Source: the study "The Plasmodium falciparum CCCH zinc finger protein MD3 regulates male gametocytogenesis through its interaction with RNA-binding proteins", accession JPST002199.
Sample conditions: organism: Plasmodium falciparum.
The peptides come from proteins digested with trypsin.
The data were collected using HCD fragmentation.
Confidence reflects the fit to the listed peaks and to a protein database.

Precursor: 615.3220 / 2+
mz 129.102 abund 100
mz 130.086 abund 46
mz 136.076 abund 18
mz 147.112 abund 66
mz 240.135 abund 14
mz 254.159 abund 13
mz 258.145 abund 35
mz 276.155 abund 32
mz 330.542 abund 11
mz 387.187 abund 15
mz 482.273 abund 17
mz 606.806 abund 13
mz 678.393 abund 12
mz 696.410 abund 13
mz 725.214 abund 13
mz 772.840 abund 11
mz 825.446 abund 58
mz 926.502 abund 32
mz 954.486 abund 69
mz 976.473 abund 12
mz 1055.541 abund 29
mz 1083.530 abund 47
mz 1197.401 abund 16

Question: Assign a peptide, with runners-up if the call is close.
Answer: PRVELTEEEK
Assignment confidence: very strong, 99%
Not ruled out: none found

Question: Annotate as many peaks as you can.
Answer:
mz,ion
147.112,y1
276.155,y2
976.473,y8
254.159,b2
482.273,b4
696.410,b6
825.446,b7
954.486,b8
1083.530,b9
129.102,y1-H2O
130.086,y1-NH3
258.145,y2-H2O
387.187,y3-H2O
678.393,b6-H2O
1055.541,a9
606.806,p-NH3++